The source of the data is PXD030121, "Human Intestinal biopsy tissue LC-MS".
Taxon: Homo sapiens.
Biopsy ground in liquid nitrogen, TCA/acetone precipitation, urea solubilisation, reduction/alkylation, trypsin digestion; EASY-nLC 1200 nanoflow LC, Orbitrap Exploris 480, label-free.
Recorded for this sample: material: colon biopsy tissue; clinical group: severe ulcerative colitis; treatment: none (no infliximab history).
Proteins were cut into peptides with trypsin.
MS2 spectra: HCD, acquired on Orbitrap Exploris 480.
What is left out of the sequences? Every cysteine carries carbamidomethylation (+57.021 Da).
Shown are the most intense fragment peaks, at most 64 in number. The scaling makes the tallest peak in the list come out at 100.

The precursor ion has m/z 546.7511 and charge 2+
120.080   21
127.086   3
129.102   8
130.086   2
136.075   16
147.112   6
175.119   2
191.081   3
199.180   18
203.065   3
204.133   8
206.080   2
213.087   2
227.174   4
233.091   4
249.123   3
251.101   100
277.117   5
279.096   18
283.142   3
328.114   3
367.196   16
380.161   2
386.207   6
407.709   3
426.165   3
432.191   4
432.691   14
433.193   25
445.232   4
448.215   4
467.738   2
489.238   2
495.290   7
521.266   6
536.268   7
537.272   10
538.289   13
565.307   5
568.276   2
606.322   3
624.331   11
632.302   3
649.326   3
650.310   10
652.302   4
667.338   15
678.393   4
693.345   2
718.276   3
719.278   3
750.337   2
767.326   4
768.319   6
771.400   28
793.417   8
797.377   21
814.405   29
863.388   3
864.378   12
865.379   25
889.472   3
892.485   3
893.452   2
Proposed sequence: DYFEK[+43.0058]YGK
Reliability: probable
Mods: carbamylation on K5; Chemical formula: C51H69N11O16; Share of listed intensity explained: 52%; Backbone bonds with an ion: 6 of 7; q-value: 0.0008; Source protein: Heterogeneous nuclear ribonucleoprotein A3 (HNRNPA3, P51991); Location: 144-151
Explained peaks: a2 at 251.101; y6 at 814.405; F immonium at 120.080; y6-NH3 at 797.377; b2 at 279.096; Y immonium at 136.075; y3 at 367.196; y5 at 667.338; y5-NH3 at 650.310; y2 at 204.133; y1-H2O at 129.102; y1 at 147.112; y4-NH3 at 521.266; FE internal at 277.117; FEK[+43.0058] internal at 448.215; b3 at 426.165; y6^2 at 407.709; y5-H2O at 649.326; FE-CO internal at 249.123; y1-NH3 at 130.086; y7^2 at 489.238